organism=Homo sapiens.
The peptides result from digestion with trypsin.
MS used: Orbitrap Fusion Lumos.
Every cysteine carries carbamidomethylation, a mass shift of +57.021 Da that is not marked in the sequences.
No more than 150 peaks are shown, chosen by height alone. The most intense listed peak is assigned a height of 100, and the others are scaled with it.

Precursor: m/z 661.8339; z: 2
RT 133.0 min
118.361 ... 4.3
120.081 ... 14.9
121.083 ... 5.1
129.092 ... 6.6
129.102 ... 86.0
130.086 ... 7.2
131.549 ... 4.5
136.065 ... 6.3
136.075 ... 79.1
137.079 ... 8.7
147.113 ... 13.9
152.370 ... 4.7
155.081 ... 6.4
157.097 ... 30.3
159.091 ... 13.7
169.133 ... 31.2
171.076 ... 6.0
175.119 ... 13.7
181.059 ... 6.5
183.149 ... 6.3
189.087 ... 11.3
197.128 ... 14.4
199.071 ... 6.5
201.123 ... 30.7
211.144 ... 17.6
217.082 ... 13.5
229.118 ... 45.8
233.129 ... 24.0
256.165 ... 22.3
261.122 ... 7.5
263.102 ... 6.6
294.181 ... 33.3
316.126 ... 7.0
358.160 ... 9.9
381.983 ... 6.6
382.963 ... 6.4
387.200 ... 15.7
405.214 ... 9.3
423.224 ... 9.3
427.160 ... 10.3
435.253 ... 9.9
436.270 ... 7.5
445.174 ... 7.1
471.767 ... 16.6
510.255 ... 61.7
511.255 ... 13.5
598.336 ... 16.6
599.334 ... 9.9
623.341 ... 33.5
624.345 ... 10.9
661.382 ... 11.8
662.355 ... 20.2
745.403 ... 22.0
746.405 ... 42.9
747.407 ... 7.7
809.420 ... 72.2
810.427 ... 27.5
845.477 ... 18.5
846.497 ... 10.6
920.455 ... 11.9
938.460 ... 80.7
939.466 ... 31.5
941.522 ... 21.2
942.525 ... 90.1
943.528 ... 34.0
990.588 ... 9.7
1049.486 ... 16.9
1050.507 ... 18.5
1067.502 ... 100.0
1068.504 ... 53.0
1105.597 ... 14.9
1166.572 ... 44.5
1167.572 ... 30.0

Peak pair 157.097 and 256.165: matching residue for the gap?
Measured gap 99.068 versus residue mass 99.068: a match to valine (V).

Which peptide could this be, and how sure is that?
GVVEEWLSEFK (confidence 99%)

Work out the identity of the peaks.
immonium F at 120.081, a2 at 129.102, y1-NH3 at 130.086, y1 at 147.113, b2 at 157.097, immonium W at 159.091, int SE-CO at 189.087, int SE-H2O at 199.071, int LS at 201.123, int SE at 217.082, int VE at 229.118, b3 at 256.165, y2 at 294.181, int VEE at 358.160, int WLS at 387.200, y6^2 at 405.214, y3 at 423.224, int EEW-H2O at 427.160, int EEW at 445.174, y4 at 510.255, y4+i at 511.255, y5 at 623.341, y5+i at 624.345, y6 at 809.420, y6+i at 810.427, y7-H2O at 920.455, y7 at 938.460, y7+i at 939.466, y8-H2O at 1049.486, y8 at 1067.502, y8+i at 1068.504, y9 at 1166.572, y9+i at 1167.572

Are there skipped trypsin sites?
No missed cleavages.

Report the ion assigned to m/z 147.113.
m/z 147.113 = y1; the last residue (K), charge 1+.